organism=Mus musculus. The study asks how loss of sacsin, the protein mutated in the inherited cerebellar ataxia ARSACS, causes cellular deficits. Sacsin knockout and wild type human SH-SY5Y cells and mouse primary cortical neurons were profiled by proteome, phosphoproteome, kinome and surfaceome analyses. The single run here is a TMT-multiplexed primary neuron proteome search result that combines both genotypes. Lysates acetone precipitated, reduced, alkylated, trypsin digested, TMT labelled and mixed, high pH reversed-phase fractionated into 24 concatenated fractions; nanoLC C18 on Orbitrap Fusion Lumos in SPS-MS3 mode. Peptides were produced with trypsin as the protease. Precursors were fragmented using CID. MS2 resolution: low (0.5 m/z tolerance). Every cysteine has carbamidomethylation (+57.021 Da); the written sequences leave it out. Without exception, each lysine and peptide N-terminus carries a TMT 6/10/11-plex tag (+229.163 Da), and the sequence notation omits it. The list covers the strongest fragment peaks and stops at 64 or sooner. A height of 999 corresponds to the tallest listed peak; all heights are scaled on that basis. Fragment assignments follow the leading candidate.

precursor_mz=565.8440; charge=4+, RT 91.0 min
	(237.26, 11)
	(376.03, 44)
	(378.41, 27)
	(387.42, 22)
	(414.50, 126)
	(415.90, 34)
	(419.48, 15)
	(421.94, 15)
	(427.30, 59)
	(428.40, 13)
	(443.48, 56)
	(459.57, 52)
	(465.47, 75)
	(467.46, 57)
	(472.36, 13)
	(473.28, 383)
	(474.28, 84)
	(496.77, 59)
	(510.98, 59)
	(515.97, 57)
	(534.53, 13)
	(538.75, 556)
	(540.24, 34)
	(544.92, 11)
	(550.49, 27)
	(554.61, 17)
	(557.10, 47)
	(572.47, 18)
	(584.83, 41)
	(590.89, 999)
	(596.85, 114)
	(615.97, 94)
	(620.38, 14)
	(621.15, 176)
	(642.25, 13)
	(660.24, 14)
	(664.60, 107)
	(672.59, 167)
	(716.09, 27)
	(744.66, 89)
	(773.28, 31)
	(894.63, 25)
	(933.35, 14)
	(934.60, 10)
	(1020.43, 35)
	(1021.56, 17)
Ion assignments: 376.03 y1, 473.28 y2, 415.90 y3++, 515.97 y5++, 621.15 y7++, 414.50 y7+++, 664.60 y8++, 443.48 y8+++, 744.66 y9++, 496.77 y9+++, 773.28 b5, 1020.43 b7, 510.98 b7++, 615.97 b9++, 672.59 b10++, 716.09 b11++, 894.63 b12++, 474.28 y2 13C, 1021.56 b7 13C
Sequence: ELTSICSPIISKPK, confident
Elemental formula: C93[13C]12H181N20[15N]3O28S; Calculated monoisotopic mass: 2259.3481 Da; Mass error: -0.5 ppm; Share of listed intensity explained: 42%; Cleavages seen: 8 of 13; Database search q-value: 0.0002; Protein: Heat shock 70 kDa protein 4 (Hspa4, Q61316); Organism: Mus musculus; Stretches of unproven order: E1-I5, P8-I9